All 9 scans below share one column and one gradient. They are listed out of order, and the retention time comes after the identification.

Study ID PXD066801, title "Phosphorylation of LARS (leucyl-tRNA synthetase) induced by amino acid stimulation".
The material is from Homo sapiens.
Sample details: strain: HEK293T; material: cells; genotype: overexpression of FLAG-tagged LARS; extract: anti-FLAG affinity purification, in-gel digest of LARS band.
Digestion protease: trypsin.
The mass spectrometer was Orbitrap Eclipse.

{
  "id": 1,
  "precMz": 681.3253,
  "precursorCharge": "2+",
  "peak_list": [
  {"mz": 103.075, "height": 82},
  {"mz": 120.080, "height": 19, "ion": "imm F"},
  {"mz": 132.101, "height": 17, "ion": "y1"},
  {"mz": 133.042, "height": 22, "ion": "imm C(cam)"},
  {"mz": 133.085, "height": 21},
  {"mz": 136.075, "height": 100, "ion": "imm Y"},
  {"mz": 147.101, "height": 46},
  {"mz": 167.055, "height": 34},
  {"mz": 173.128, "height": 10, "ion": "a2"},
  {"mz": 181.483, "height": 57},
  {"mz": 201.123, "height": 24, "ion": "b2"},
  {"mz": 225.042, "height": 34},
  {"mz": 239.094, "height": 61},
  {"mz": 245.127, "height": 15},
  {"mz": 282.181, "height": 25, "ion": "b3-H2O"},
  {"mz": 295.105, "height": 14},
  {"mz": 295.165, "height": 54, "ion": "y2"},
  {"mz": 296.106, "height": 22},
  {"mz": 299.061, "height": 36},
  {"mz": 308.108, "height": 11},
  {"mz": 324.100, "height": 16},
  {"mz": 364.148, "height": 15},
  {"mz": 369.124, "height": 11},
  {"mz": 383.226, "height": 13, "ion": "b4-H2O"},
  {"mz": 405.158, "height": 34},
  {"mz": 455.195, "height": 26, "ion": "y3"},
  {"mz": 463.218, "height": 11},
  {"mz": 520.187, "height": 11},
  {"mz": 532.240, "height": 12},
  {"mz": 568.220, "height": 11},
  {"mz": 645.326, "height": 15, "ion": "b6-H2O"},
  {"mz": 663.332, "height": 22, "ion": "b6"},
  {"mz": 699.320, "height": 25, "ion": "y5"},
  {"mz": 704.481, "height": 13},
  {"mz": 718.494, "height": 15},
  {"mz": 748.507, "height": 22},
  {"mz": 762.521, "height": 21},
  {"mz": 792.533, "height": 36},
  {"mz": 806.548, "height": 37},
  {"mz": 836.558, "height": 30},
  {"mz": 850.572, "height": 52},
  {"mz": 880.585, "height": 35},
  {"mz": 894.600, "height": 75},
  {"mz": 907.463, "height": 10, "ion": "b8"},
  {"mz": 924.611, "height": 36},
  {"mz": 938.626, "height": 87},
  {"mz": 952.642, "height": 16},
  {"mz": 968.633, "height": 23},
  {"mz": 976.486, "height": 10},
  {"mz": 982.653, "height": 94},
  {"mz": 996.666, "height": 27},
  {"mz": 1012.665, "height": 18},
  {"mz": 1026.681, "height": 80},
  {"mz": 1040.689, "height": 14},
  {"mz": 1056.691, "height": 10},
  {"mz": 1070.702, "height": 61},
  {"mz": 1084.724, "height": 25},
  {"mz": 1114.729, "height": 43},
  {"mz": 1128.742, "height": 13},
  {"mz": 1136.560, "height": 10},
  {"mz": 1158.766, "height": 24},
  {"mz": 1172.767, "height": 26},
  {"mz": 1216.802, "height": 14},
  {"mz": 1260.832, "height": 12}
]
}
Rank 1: ISVTFDPFC(+57.02)YL
Match confidence: 99%
RT (min): 141.6

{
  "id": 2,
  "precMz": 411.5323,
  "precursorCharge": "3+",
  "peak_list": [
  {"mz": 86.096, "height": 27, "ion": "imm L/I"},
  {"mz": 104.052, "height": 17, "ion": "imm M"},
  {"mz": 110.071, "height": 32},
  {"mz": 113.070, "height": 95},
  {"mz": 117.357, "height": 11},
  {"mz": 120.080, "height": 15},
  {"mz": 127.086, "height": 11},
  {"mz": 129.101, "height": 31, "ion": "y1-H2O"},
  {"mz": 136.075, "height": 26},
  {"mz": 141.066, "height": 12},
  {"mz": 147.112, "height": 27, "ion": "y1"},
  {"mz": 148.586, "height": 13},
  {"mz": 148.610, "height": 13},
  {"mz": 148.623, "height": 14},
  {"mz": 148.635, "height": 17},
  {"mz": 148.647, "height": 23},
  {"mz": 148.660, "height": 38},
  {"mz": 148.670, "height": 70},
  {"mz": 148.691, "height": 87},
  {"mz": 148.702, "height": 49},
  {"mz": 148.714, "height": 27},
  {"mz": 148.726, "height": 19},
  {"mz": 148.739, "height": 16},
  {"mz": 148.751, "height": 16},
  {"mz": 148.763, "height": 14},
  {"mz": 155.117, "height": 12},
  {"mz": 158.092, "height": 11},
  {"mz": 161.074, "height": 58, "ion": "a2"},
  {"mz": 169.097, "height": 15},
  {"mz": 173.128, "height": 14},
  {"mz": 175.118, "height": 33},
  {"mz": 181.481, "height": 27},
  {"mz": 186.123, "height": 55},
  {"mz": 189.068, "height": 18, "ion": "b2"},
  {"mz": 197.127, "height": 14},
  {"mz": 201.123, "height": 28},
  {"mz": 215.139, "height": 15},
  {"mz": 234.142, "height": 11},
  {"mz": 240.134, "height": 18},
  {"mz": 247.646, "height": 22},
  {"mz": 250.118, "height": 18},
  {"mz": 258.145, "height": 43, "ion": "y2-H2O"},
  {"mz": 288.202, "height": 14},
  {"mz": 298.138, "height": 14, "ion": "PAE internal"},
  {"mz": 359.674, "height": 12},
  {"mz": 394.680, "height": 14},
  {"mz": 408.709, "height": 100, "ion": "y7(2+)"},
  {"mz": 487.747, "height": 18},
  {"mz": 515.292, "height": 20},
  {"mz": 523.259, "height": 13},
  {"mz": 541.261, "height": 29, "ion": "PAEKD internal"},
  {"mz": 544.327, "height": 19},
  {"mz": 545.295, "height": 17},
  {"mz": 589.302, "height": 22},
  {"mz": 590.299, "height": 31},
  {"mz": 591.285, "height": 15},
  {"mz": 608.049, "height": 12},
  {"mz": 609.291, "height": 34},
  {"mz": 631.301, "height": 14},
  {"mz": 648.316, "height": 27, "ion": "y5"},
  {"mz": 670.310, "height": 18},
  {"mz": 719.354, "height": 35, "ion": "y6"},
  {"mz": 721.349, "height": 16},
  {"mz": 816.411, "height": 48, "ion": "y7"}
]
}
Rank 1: GMLDPAEKDEK
Match confidence: 99%
RT (min): 25.4

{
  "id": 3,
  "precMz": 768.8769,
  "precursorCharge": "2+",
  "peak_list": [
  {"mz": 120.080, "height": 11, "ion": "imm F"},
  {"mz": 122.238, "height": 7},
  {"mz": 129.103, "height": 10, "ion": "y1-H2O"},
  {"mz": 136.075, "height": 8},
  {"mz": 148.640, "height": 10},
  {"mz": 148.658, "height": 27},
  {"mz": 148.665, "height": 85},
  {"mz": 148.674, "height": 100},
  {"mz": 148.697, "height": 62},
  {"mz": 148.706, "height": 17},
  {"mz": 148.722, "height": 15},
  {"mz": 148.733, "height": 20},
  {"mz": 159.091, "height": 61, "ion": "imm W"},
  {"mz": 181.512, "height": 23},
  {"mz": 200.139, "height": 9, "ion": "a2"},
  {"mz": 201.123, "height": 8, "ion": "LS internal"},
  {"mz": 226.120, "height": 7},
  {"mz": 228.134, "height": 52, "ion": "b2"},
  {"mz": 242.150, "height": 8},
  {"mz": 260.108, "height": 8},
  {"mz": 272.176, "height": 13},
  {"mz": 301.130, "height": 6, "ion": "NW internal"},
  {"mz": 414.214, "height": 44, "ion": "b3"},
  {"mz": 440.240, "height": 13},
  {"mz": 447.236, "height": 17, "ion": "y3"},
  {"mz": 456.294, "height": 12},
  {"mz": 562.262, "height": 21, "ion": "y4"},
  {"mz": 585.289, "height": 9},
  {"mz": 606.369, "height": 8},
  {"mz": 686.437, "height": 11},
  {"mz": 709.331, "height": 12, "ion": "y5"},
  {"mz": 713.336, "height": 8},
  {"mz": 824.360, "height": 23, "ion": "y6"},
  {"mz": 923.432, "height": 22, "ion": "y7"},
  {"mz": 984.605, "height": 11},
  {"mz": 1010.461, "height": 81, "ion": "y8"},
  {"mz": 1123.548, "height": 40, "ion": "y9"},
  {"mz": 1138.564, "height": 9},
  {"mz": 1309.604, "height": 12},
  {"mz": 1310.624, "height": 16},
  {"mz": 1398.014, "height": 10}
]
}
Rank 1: LNWLSVDFN(+0.98)NWK
Match confidence: 98%
RT (min): 123.2

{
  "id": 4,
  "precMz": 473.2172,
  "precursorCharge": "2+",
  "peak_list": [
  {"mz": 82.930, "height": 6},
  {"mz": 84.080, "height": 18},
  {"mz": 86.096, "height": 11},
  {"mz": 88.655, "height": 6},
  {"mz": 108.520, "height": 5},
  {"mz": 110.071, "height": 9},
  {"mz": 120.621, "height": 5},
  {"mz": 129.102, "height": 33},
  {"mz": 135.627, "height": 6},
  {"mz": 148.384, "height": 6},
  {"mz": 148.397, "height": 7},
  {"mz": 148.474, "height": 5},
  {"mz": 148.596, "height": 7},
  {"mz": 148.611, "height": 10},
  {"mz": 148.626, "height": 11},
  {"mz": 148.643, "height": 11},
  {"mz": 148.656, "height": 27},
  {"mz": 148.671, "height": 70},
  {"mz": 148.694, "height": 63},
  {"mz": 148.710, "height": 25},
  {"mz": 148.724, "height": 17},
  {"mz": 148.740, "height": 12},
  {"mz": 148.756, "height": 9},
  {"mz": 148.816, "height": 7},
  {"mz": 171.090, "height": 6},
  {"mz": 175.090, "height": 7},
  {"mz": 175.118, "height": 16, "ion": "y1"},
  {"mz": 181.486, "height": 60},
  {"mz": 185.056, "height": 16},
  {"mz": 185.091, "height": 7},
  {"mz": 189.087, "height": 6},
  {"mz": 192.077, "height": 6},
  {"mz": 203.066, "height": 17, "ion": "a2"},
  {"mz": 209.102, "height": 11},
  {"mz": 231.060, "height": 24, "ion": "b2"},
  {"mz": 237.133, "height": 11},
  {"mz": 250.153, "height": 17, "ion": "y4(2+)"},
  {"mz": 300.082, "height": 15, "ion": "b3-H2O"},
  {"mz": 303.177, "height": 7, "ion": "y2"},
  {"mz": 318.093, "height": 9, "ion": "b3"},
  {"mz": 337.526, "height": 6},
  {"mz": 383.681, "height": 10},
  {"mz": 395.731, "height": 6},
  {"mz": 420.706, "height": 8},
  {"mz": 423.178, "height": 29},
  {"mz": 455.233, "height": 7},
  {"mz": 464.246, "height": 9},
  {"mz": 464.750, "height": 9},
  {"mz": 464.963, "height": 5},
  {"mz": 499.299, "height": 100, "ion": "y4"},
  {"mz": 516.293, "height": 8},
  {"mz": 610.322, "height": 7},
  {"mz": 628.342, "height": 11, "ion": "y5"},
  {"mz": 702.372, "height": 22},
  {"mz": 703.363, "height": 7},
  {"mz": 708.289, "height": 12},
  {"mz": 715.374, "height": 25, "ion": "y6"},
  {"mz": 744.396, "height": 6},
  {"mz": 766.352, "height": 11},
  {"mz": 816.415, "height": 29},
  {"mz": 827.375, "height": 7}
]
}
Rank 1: DDSEPVQR
Match confidence: 98%
RT (min): 12.5

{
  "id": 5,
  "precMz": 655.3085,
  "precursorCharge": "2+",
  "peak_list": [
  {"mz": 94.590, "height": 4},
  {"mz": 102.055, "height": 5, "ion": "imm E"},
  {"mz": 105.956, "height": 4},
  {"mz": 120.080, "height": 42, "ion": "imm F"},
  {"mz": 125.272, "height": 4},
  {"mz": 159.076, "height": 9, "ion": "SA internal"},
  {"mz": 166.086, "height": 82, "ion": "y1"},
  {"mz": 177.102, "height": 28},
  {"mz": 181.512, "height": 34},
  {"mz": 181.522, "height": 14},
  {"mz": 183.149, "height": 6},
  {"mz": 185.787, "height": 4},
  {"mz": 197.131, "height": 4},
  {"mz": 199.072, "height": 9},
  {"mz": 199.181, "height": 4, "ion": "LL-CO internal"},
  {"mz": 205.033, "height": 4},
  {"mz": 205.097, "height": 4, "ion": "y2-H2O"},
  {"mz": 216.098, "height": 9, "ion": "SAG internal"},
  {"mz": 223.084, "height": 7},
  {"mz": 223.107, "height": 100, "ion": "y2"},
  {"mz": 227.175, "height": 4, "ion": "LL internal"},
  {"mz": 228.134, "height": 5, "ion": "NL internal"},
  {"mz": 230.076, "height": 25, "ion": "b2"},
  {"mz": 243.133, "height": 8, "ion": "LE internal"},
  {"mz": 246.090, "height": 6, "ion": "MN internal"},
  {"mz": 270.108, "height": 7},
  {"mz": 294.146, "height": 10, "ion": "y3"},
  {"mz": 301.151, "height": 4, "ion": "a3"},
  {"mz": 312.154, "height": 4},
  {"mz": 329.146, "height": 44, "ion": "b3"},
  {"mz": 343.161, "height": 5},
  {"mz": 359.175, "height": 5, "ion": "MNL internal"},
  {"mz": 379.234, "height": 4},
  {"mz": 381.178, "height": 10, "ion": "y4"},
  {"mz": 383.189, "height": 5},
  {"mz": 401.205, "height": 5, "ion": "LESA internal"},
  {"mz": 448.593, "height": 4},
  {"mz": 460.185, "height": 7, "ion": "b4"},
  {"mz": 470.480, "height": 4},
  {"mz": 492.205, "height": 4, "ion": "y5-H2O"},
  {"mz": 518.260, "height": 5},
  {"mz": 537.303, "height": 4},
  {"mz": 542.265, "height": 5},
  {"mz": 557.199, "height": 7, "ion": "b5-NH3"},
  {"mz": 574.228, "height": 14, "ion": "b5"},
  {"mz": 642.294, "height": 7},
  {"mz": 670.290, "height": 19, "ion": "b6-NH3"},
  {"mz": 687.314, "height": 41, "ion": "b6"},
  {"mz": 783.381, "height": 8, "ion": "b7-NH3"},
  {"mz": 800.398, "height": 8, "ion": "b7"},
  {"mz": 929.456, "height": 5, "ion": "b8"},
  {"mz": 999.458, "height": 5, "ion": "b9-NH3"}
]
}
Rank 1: NDVMNLLESAGF
Match confidence: 99%
RT (min): 138.2

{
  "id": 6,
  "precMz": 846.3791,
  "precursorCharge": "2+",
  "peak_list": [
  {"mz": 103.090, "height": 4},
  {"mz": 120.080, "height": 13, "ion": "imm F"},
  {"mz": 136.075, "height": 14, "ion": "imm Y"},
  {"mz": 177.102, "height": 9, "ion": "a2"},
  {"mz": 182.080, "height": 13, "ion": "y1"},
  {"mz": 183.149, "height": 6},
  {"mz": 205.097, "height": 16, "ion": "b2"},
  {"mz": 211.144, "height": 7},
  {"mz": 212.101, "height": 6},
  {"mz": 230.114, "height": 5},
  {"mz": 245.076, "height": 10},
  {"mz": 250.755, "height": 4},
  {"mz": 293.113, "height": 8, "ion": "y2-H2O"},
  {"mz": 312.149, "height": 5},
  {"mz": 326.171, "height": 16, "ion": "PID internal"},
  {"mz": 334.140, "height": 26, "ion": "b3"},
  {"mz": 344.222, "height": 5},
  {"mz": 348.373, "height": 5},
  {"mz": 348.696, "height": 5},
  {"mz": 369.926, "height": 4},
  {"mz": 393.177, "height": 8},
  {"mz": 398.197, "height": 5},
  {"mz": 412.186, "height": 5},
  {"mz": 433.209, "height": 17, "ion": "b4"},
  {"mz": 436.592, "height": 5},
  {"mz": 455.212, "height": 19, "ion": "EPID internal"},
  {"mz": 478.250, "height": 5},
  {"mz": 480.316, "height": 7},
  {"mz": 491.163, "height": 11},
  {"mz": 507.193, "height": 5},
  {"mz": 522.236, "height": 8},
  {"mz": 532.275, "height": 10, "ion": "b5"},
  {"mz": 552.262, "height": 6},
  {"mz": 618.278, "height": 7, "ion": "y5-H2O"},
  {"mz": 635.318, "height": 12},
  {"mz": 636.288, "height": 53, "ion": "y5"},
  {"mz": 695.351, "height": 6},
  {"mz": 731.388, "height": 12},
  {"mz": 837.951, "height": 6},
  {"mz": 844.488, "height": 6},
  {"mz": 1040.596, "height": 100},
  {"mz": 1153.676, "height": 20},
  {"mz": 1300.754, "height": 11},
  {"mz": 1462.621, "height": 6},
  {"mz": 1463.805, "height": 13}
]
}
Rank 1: GFEVVYMTEPIDEY
Match confidence: 99%
RT (min): 125.9

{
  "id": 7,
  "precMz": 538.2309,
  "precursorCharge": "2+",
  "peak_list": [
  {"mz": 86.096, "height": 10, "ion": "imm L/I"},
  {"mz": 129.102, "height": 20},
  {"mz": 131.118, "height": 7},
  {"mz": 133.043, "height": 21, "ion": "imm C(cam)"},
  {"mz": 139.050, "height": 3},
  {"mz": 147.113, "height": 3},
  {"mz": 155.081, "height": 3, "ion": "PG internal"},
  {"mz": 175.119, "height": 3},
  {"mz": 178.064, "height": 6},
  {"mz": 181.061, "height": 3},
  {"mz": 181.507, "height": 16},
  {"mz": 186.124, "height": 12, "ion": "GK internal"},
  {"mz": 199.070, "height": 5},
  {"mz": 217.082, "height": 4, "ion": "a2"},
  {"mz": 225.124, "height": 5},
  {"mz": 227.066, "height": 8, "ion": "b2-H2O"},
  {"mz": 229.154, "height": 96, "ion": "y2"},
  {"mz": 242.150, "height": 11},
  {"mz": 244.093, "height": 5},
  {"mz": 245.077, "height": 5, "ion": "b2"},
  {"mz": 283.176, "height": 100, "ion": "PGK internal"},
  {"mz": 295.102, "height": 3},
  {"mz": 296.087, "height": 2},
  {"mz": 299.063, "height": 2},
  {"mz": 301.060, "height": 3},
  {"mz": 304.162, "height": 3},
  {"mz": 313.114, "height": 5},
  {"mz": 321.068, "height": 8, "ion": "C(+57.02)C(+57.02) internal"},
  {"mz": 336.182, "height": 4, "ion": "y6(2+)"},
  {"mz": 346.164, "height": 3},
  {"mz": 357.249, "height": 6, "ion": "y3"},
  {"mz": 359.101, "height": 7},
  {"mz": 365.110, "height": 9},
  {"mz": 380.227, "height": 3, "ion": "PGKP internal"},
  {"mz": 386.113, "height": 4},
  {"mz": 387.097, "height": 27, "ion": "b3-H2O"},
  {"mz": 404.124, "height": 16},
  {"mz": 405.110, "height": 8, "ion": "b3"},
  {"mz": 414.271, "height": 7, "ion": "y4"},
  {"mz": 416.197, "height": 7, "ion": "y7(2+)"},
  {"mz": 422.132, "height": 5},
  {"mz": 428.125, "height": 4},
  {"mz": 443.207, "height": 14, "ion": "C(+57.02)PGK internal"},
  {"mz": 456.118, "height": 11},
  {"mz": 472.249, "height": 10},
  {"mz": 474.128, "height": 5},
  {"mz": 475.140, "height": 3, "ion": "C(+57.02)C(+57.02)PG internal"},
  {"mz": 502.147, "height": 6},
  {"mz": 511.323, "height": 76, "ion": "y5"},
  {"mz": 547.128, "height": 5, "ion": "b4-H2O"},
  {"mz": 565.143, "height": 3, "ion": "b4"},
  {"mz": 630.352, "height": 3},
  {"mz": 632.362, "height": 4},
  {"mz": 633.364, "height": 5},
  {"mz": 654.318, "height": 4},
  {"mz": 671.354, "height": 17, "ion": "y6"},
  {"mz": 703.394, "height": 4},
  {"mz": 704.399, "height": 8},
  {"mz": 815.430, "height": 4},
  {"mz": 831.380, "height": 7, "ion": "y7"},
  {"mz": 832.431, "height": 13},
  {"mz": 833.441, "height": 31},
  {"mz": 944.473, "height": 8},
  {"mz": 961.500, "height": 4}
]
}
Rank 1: EDC(+57.02)C(+57.02)PGKPL
Match confidence: 99%
RT (min): 25.9

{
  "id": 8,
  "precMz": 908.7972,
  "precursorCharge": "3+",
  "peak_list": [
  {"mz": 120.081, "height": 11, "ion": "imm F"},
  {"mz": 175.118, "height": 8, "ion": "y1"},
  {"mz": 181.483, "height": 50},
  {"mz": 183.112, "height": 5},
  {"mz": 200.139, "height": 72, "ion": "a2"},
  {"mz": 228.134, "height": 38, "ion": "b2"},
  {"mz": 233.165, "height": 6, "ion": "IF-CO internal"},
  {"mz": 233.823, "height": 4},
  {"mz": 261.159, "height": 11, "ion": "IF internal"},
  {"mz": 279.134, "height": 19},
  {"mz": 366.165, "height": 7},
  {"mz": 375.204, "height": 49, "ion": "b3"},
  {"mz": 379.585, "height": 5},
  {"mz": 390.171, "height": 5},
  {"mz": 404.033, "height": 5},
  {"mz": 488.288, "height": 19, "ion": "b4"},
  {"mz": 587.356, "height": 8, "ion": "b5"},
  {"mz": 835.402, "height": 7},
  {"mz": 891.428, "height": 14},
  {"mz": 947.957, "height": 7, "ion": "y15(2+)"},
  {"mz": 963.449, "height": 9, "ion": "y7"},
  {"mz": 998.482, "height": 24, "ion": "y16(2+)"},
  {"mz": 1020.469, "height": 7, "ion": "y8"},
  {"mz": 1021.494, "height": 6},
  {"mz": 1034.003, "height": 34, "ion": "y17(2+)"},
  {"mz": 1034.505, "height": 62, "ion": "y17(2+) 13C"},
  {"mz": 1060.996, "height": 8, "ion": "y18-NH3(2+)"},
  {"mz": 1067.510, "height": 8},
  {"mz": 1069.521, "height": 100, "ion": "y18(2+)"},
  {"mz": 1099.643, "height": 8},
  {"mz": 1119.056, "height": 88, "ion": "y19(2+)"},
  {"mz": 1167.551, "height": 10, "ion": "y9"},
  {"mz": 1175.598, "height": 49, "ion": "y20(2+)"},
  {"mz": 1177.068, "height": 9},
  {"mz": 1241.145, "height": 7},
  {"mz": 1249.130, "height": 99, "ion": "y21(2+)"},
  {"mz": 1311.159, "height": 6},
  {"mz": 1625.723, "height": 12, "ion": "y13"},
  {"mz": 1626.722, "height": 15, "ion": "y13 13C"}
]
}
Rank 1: NIFLVAATLRPETMFGQTNC(+57.02)WVR
Match confidence: 99%
RT (min): 125.4

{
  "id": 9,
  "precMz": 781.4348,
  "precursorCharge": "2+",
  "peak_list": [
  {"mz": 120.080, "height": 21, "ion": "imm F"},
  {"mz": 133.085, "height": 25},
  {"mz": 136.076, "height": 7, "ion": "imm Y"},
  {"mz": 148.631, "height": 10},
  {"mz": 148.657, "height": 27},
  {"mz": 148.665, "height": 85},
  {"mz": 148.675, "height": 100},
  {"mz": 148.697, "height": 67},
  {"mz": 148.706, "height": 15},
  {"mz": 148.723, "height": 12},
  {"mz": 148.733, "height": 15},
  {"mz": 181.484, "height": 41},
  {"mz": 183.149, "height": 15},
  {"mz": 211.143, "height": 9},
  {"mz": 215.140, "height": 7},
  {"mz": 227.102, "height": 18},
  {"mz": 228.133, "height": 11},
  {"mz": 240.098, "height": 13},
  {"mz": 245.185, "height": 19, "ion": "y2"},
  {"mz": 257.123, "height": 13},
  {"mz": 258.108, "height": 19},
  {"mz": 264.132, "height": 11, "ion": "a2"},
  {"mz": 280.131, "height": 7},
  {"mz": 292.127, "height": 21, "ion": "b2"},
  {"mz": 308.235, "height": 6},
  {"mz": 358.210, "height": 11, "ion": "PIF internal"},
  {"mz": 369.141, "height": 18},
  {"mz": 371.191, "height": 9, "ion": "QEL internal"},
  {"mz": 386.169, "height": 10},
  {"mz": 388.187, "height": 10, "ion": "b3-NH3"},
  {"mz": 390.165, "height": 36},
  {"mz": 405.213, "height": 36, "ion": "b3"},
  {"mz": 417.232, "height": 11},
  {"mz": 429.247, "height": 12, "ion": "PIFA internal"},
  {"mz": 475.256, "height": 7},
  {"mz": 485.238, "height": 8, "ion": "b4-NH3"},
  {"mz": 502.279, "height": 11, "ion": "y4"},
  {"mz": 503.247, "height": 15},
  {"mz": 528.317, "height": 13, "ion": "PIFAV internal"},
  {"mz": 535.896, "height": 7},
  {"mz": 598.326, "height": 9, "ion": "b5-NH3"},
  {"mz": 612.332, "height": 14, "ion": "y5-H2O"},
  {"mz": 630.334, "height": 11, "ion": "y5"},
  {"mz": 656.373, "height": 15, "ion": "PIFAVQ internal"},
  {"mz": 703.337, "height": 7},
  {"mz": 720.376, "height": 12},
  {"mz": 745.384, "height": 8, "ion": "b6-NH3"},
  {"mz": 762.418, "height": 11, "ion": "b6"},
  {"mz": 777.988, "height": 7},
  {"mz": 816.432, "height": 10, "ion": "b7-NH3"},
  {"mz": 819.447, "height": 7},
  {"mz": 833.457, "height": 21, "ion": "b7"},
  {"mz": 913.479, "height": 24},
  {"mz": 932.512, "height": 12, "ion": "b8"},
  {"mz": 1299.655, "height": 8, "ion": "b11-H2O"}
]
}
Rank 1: QYLPIFAVQQELL
Match confidence: 99%
RT (min): 138.3